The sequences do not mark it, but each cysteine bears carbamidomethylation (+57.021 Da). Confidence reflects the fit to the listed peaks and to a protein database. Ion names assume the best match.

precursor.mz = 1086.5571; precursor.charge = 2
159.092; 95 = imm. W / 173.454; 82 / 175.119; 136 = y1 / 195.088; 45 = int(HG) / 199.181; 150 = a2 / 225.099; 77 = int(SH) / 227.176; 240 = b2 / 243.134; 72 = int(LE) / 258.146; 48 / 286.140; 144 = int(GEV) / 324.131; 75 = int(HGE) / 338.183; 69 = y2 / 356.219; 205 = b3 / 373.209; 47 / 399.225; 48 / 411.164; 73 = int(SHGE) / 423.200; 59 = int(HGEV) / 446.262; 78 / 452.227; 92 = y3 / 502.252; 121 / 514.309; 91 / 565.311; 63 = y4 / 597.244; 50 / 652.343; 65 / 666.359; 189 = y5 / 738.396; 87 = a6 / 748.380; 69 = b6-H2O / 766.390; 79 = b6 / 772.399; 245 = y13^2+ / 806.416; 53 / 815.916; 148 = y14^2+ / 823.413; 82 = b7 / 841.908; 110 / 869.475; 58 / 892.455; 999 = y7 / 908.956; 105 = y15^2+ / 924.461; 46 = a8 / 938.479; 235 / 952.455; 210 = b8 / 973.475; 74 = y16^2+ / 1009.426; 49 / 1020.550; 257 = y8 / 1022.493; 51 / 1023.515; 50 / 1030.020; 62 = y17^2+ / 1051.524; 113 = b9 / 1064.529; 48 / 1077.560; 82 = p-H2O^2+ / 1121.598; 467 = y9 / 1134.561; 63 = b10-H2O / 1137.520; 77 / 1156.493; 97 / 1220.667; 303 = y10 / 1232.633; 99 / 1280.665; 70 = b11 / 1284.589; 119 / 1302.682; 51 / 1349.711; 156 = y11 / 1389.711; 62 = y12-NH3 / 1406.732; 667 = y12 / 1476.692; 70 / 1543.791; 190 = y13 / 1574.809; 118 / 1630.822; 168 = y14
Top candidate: ILEWSHGEVTKPETINYR
Certainty: 99%
Modified residues: none
Elemental formula: C98H150N26O30
Theoretical neutral mass: 2171.1011 Da
Mass error: -0.7 ppm
Backbone bonds with an ion: 16 of 17
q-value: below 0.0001
Taxon: Fusobacterium nucleatum

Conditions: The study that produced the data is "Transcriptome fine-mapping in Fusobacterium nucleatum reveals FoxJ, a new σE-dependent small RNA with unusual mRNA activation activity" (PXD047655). Species of origin: Fusobacterium nucleatum subsp. nucleatum ATCC 23726. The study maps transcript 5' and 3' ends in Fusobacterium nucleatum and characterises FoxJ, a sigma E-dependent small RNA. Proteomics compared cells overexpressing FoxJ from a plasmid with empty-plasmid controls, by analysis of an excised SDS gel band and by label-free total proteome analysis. Experimental condition: strain: ATCC 23726; material: cells; genome: NZ_CP028109.1. The peptides result from digestion with trypsin. Spectra were recorded on Orbitrap Fusion using HCD fragmentation.